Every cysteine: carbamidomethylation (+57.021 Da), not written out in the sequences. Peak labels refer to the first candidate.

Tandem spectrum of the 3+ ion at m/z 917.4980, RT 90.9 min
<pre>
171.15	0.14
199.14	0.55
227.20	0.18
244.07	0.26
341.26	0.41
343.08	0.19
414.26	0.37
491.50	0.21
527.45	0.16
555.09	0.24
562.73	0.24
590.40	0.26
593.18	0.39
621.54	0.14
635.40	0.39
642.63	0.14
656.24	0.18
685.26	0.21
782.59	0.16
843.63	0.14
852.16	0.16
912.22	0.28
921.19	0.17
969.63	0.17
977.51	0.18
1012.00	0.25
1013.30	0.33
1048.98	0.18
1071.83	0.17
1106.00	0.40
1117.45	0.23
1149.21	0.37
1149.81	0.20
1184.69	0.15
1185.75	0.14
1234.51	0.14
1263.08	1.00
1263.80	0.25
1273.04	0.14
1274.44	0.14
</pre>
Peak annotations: 1263.08 y25++, 199.14 a2+, 341.26 b4+, 1106.00 y21++, 1149.21 y22++, 1013.30 y19++, 244.07 y4++, 227.20 b2+, 977.51 y18++, 1048.98 y20++, 921.19 y17++, 1234.51 y24++
Candidate peptides: {"IIGGLSNAALEAVEDRNGLAVAEQALR": "90%"}
Monoisotopic mass: 2749.4723 Da | Error: -0.0 ppm | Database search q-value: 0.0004 | Stretches of unproven order: E11-E23, Q24-R27

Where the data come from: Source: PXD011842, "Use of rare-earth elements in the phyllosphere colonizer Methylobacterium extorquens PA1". Species: Methylorubrum extorquens PA1. The sample: strain: PA1; material: bacterial cells. Enzyme used for proteolysis: trypsin. Acquisition: HCD on Orbitrap Fusion. Fragment masses are of low resolution, good to about 0.5 m/z.